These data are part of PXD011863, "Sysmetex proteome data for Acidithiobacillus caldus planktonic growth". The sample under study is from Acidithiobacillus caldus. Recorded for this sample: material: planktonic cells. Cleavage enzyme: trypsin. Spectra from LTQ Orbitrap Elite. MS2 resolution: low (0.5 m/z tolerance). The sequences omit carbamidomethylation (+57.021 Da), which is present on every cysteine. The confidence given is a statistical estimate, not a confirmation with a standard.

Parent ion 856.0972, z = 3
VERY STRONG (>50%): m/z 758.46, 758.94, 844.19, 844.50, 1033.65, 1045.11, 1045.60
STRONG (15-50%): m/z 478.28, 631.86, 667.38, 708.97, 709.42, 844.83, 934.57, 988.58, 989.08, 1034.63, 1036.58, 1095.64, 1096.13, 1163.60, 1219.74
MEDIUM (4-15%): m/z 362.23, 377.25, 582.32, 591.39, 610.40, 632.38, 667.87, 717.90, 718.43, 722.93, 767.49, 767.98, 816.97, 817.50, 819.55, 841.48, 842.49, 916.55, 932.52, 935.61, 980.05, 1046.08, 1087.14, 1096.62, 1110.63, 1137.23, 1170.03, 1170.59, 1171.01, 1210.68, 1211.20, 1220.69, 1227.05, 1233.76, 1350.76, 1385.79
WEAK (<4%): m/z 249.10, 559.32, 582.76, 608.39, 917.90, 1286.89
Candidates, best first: {"HLEVEEDPDVVATVVDDLLTTEK": 0.99}
Calculated mass: 2565.2698 Da | Share of listed intensity explained: 38% | Bonds covered: 12 of 22 | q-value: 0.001 | Organism: Acidithiobacillus caldus
Matched peaks: b3-H2O = 362.23, y3 = 377.25, y4 = 478.28, b10^2+ = 582.32, y5 = 591.39, b5 = 608.39, b11^2+ = 631.86, b12^2+ = 667.38, b13-H2O^2+ = 708.97, b13^2+ = 717.90, b14-H2O^2+ = 758.46, b14^2+ = 767.49, b15^2+ = 816.97, y7 = 819.55, y8-H2O = 916.55, y8 = 934.57, y8 iso1 = 935.61, b18^2+ = 988.58, y9 = 1033.65, y9 iso1 = 1034.63, b20^2+ = 1095.64, b21-H2O^2+ = 1137.23, b10 = 1163.60, b22^2+ = 1210.68, y11 = 1233.76, y13-H2O = 1385.79